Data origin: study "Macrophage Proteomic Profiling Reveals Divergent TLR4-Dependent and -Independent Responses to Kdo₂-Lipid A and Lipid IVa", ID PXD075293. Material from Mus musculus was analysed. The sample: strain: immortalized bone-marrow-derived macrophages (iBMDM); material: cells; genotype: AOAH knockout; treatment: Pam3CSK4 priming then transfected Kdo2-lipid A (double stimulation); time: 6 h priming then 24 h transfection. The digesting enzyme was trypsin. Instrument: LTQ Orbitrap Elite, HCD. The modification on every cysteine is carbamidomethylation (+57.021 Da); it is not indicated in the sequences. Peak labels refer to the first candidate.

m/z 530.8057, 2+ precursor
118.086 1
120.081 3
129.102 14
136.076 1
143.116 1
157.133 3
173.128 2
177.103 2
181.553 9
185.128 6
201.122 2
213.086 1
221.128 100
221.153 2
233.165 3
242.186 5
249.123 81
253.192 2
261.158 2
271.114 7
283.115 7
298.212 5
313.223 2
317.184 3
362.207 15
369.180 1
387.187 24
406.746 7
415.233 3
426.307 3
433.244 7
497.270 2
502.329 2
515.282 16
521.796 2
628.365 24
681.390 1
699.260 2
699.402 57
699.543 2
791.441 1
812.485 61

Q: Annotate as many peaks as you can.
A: y1 at 118.086, y4 at 387.187, y5 at 515.282, y6 at 628.365, y7 at 699.402, y8 at 812.485, y8^2 at 406.746, b2 at 249.123, b3 at 362.207, b4 at 433.244, y4-H2O at 369.180, y5-H2O at 497.270, y7-H2O at 681.390, b4-H2O at 415.233, a2 at 221.128, precursor-H2O^2 at 521.796, internal IA-CO at 157.133, internal IA at 185.128, internal PD at 213.086, internal FI-CO at 233.165, internal IK at 242.186, internal FI at 261.158, internal IAI at 298.212, internal AIK at 313.223, internal IAIK at 426.307, immonium F at 120.081

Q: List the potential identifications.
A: TFIAIKPDGV (99%)

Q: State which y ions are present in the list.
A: y1, y4, y5, y6, y7 and y8.

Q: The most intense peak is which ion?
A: Peak m/z 221.128 -> a2: the first 2 residues (TF), charge 1+, minus CO.